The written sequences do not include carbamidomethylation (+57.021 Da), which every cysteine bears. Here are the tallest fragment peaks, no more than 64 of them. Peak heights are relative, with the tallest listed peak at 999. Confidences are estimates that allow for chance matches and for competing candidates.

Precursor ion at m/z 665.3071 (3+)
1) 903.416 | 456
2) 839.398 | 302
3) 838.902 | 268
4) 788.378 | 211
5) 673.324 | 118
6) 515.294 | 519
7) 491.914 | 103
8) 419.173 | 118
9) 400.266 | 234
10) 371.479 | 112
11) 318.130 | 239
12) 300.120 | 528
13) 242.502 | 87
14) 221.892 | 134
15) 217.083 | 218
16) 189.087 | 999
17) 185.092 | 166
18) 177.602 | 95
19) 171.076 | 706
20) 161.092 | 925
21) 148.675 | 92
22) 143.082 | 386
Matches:
  TSETGSSGVERESGDDRPK, 0.90
Modified residues: none
Calculated monoisotopic mass: 1992.8985 Da
Mass error: +0.5 ppm
Explained intensity: 82%
Backbone bonds with an ion: 6 of 18
Protein: DUF4460 domain-containing protein (LtaPh_2619800, A0A640KJ79)
Protein positions: 90-108
Taxon: Leishmania tarentolae
Measured neutral mass: 1992.899 Da
Assignments:
400.266  y3
515.294  y4
903.416  y8
788.378  y15^2+
838.902  y16^2+
189.087  b2
318.130  b3
419.173  b4
171.076  b2-18
300.120  b3-18
161.092  a2
217.083  internal SE
839.398  y16^2+ 13C

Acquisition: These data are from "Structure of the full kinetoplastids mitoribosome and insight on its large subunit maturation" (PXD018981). Organisms in this study: Leishmania tarentolae and Trypanosoma cruzi cruzi. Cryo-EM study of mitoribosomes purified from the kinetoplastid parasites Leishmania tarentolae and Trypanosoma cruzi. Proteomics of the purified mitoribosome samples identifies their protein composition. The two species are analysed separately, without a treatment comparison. The proteins were cleaved with trypsin. Instrument = Q Exactive; fragmentation = HCD.